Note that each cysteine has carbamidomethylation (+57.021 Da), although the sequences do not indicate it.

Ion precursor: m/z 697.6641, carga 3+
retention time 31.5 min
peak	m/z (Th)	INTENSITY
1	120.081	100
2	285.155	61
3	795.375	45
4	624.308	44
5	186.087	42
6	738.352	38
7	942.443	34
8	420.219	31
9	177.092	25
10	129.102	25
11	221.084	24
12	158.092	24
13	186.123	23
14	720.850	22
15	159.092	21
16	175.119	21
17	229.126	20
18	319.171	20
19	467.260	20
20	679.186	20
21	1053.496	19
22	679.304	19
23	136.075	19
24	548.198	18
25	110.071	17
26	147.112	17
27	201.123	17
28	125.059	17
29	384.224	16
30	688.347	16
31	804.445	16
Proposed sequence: NAVVSLFTDSDFGNGFTGSR
Confidence in the match: near certain, 99%
Calculated monoisotopic mass: 2089.9705 Da
Mass error: -0.0 ppm
Cleavages seen: 10 of 19
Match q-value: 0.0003
Ions assigned:
- 120.08: imm(F)
- 158.09: a2
- 175.12: y1
- 186.09: b2
- 201.12: int SL
- 285.16: b3
- 319.17: y3
- 384.22: b4
- 420.22: y4
- 624.31: y6
- 738.35: y7
- 795.38: y8
- 942.44: y9

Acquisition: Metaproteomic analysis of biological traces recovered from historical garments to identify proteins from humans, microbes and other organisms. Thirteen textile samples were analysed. Sample details: material: biological traces on historical clothing; extract: SDS-PAGE single band, trypsin digest. The peptides come from proteins digested with trypsin. Recorded on Orbitrap Astral.